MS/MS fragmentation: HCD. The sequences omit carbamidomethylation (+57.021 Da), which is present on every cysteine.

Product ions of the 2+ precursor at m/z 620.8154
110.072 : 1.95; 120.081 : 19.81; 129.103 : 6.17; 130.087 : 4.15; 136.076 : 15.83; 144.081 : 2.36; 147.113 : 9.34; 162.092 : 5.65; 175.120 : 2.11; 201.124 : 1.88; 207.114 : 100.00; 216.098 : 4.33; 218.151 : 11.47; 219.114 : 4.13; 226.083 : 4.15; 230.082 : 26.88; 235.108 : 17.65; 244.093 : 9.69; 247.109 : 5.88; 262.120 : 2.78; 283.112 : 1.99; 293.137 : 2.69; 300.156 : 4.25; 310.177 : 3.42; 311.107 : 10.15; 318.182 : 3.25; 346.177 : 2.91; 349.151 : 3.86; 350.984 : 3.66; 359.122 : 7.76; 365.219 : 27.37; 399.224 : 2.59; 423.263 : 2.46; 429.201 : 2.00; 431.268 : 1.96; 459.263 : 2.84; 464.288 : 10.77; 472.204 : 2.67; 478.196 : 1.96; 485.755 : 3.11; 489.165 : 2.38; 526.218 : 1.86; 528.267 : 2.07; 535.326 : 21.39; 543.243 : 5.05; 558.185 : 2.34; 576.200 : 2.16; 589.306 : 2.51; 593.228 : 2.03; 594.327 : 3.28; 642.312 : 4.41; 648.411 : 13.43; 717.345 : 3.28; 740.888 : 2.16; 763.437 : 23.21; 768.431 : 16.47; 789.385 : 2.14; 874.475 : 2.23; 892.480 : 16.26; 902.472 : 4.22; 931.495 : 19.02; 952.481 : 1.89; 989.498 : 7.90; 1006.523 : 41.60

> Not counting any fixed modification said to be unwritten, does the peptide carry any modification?
No reportable modification.

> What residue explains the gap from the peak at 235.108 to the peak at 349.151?
The two peaks differ by 114.043; this matches asparagine (N), residue mass 114.043.

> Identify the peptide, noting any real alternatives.
SFNEDIAVFAK (prob. 0.99)

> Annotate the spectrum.
120.081 is immonium F; 129.103 is y(1)-H2O; 130.087 is y(1)-NH3; 147.113 is y(1); 201.124 is y(2)-NH3; 207.114 is a(2); 216.098 is int. NE-CO; 218.151 is y(2); 219.114 is int. FA; 226.083 is int. NE-H2O; 235.108 is b(2); 244.093 is int. NE; 262.120 is int. FN; 300.156 is int. DIA; 318.182 is int. AVF; 349.151 is b(3); 359.122 is int. NED; 365.219 is y(3); 399.224 is int. DIAV; 429.201 is int. EDIA; 431.268 is int. IAVF; 464.288 is y(4); 472.204 is int. NEDI; 478.196 is b(4); 535.326 is y(5); 576.200 is b(5)-NH3; 593.228 is b(5); 648.411 is y(6); 763.437 is y(7); 874.475 is y(8)-H2O; 892.480 is y(8); 989.498 is y(9)-NH3; 1006.523 is y(9)

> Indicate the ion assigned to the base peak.
m/z 207.114 is due to a(2), that is, the first 2 residues (SF), charge 1+, minus CO.

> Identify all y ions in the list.
y1, y2, y3, y4, y5, y6, y7, y8 and y9.

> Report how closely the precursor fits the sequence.
The theoretical m/z is 620.8141, which gives an error of +2.2 ppm.

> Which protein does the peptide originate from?
Homeobox protein Meis1 (MEIS1, O00470), residues 116 to 126 (shared; other genes: 1).